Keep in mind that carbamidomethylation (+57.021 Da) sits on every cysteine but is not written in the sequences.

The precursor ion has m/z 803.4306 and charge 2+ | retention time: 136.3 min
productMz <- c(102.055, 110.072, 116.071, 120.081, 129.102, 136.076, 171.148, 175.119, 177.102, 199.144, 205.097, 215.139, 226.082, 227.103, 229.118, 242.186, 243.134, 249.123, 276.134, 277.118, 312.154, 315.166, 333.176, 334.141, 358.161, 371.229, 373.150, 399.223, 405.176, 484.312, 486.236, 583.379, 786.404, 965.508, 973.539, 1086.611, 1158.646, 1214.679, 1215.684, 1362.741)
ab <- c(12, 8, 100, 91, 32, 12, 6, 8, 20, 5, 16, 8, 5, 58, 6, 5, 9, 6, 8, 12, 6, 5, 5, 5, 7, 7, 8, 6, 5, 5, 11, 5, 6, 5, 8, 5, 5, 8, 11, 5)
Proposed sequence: LKEIVT[Formyl]NFLAGFEP
Certainty: probable
Elemental formula: C76H116N16O22
Monoisotopic mass: 1604.8450 Da
Precursor error: +1.0 ppm
Share of listed intensity explained: 74%
Cleavages seen: 8 of 13
Protein: ATP synthase F(1) complex subunit alpha, mitochondrial (Atp5f1a, Q03265)
Location: 540-553
Protein's organism: Mus musculus
Order not shown by the fragments: L1-K2, T6-F8, A10-G11, F12-E13
Assignments: 102.055: immonium E | 116.071: y1 | 120.081: immonium F | 177.102: int. GF-CO | 205.097: int. GF | 215.139: int. EI-CO | 227.103: y2-H2O | 229.118: int. VT[Formyl] | 242.186: b2 | 243.134: int. EI | 249.123: int. FE-CO | 276.134: int. AGF | 277.118: int. FE | 334.141: int. GFE | 371.229: b3 | 405.176: int. AGFE | 484.312: b4 | 583.379: b5 | 973.539: b8 | 1086.611: b9 | 1214.679: b11 | 1215.684: b11 M+1

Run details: Organism: Mus musculus. Sample conditions: genotype: wild type; material: heart; extract: integral membrane fraction (carbonate-extracted); time: adult. Protein cleavage by trypsin.